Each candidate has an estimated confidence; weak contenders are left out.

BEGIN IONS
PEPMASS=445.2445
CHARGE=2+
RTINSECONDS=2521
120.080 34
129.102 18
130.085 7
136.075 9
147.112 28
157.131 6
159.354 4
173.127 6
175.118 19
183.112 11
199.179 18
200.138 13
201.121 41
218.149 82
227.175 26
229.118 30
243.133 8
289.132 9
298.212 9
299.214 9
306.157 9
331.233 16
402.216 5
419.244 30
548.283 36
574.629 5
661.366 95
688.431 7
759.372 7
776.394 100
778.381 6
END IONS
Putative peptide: IDLELMR (prob. 99%)
Modifications: none | Theoretical neutral mass: 888.4739 Da | Share of listed intensity explained: 55% | Species: Caenorhabditis elegans | Observed mass: 888.474 Da
Peak labels: 175.118 is y1 | 306.157 is y2 | 419.244 is y3 | 548.283 is y4 | 661.366 is y5 | 776.394 is y6 | 229.118 is b2 | 289.132 is y2-NH3 | 402.216 is y3-NH3 | 759.372 is y6-NH3 | 201.121 is a2 | 243.133 is int. LE

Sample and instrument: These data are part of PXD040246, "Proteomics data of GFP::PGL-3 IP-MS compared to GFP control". Derived from Caenorhabditis elegans. Sample details: material: embryos; treatment: heat stress (26 °C); extract: GFP-Trap immunoprecipitation. The peptides come from proteins digested with trypsin. Which instrument and fragmentation? Orbitrap Exploris 480 and HCD.